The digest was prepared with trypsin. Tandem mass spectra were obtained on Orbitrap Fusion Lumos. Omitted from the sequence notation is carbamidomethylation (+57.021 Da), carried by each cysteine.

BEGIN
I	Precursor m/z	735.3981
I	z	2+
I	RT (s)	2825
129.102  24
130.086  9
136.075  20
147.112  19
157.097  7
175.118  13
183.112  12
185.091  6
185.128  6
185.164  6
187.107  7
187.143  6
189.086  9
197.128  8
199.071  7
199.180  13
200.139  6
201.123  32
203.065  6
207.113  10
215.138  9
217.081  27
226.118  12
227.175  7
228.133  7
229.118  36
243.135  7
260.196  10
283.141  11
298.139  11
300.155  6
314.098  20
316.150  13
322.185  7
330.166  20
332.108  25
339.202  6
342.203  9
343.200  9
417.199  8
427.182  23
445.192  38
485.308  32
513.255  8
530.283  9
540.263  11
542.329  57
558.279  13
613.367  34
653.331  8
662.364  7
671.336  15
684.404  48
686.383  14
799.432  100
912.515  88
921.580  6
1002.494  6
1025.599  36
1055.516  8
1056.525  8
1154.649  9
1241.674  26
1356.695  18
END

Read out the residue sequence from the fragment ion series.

Precursor neutral mass is 1468.782 Da (m/z 735.3981, charge state 2+).

From a start of water plus a proton (19.018), the y ions read from the C-terminal end:
y1 147.112: +128.094 = K
y2 260.196: +113.084 = L/I
y4 485.308: +225.112 = a gap that fits P + Q (order open)
y5 542.329: +57.021 = G
y6 613.367: +71.038 = A
y7 684.404: +71.037 = A
y8 799.432: +115.028 = D
y9 912.515: +113.083 = L/I
y10 1025.599: +113.084 = L/I
y11 1154.649: +129.050 = E
y12 1241.674: +87.025 = S
y13 1356.695: +115.021 = D
From the end of the y ladder to the whole peptide (MH+): 113.09 = L/I

b fragments, read from the N-terminus, starting with one proton (1.007):
b2 229.118: +228.111 = a gap that fits D + L/I, or E + V, or M + P (order open)
b3 316.150: +87.032 = S
b4 445.192: +129.042 = E
b5 558.279: +113.087 = L/I

Sequence with mass gaps: LDSELLDAAG{225.112}LK. Each L may be isoleucine.

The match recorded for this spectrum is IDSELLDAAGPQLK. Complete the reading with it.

225.112: PQ, 225.111 by calculation
Peptide mass: 1468.777 Da (calculated).

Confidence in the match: very strong
Fragment assignments:
m/z 147.112: y1
m/z 260.196: y2
m/z 485.308: y4
m/z 542.329: y5
m/z 613.367: y6
m/z 684.404: y7
m/z 799.432: y8
m/z 912.515: y9
m/z 1025.599: y10
m/z 1154.649: y11
m/z 1241.674: y12
m/z 1356.695: y13
m/z 229.118: b2
m/z 316.150: b3
m/z 445.192: b4
m/z 558.279: b5
m/z 129.102: y1-H2O
m/z 130.086: y1-NH3
m/z 298.139: b3-H2O
m/z 427.182: b4-H2O
m/z 540.263: b5-H2O
m/z 201.123: a2
m/z 417.199: a4
m/z 530.283: a5
m/z 189.086: internal SE-CO
m/z 199.071: internal SE-H2O
m/z 199.180: internal LL-CO
m/z 203.065: internal DS
m/z 215.138: internal EL-CO
m/z 217.081: internal SE
m/z 226.118: internal PQ
m/z 227.175: internal LL
m/z 243.135: internal EL
m/z 283.141: internal GPQ
m/z 300.155: internal LDA
m/z 314.098: internal DSE-H2O
m/z 330.166: internal SEL
m/z 332.108: internal DSE
m/z 339.202: internal PQL
m/z 342.203: internal LLD